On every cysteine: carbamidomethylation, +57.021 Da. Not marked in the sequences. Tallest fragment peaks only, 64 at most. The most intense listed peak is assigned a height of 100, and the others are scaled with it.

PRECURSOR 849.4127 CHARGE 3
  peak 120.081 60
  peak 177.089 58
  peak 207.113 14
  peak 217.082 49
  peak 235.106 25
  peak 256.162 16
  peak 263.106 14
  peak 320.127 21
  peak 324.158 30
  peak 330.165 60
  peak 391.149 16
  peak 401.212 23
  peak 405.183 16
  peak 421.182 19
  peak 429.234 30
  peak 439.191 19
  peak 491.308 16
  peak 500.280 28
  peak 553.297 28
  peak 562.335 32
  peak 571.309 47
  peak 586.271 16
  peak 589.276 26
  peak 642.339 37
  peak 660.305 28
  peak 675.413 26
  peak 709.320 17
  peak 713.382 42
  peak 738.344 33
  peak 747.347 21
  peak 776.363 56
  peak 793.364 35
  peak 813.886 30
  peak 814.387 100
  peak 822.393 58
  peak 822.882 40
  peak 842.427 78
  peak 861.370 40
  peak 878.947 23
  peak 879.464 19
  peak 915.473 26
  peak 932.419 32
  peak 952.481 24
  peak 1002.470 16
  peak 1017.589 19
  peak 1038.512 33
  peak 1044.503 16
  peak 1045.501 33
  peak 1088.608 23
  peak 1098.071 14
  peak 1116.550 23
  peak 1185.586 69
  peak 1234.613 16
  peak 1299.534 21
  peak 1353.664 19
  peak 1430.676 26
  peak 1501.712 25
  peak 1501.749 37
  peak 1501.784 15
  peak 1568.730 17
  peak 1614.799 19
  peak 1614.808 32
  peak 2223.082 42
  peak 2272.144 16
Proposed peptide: SELVAAAAEPKS(ph)PVALAAFDGFFSA
Confidence in the match: 0.99
Lower-ranked matches: n/a
Modified residues: phosphorylation on S12
Chemical formula: C114H173N26O38P
Order taken from the database: S1-E2, P10-V14, D20-G21, S24-A25
Assigned peaks: 120.081 is imm(F), 177.089 is y2, 207.113 is int(FS-CO), 217.082 is b2, 235.106 is int(FS), 320.127 is int(FDG), 324.158 is y3, 330.165 is b3, 429.234 is b4, 500.280 is b5, 553.297 is b6-H2O, 571.309 is b6, 589.276 is int(PKS(ph)PV), 642.339 is b7, 713.382 is b8, 842.427 is b9, 861.370 is y8, 878.947 is b18²⁺, 932.419 is y9, 952.481 is b19²⁺, 1038.512 is b21²⁺, 1045.501 is y10, 1116.550 is y11, 1185.586 is b23²⁺, 1430.676 is b14, 1501.712 is b15, 1614.808 is b16, 2223.082 is b22, 2272.144 is b23-H3PO4

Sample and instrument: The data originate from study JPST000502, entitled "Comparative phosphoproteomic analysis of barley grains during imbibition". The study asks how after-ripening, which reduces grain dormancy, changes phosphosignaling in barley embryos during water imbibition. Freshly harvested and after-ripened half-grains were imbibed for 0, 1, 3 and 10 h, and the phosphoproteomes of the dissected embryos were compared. The sample was digested using trypsin. The measurements were made on TripleTOF 5600.